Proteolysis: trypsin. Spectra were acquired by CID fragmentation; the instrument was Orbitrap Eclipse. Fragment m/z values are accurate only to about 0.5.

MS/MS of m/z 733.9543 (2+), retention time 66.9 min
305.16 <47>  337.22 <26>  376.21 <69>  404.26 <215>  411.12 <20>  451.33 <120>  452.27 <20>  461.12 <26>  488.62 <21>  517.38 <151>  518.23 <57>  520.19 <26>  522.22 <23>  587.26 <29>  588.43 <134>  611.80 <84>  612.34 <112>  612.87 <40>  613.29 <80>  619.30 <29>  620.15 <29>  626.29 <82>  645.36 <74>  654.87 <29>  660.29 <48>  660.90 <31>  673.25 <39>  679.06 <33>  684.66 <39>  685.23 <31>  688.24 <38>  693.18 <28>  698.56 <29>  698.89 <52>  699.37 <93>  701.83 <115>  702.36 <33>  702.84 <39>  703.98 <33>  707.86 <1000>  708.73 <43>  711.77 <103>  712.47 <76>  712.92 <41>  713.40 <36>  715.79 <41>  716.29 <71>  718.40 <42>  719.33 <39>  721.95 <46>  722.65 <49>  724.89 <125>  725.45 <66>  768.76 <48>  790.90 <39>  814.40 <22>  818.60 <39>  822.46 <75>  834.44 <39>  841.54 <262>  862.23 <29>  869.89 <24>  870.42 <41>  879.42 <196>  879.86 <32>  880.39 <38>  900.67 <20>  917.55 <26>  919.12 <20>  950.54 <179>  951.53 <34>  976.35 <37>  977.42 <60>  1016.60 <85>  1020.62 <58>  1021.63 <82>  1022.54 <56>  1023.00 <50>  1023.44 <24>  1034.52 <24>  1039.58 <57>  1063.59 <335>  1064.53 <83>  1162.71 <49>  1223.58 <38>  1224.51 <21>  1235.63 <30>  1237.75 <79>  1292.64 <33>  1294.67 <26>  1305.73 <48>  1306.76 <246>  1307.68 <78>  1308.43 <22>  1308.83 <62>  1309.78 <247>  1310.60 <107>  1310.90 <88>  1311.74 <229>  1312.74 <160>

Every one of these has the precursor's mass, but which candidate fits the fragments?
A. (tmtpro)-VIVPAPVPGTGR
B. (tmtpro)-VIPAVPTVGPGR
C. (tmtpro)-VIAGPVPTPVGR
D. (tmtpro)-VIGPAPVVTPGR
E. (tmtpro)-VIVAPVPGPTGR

C, namely (tmtpro)-VIAGPVPTPVGR. Matched b and y ions stand at 7 for A, 7 for B, 14 for C, 7 for D and 6 for E.

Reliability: 0.99
Assigned peaks:
  626.29 y_6
  822.46 y_8
  879.42 y_9
  950.54 y_10
  1063.59 y_11
  404.26 b_1
  517.38 b_2
  588.43 b_3
  645.36 b_4
  841.54 b_6
  1039.58 b_8
  1021.63 b_8-18
  376.21 a_1
  724.89 precursor-18^2
  518.23 b_2 isotope
  951.53 y_10 isotope
  1022.54 b_8-18 isotope
  1064.53 y_11 isotope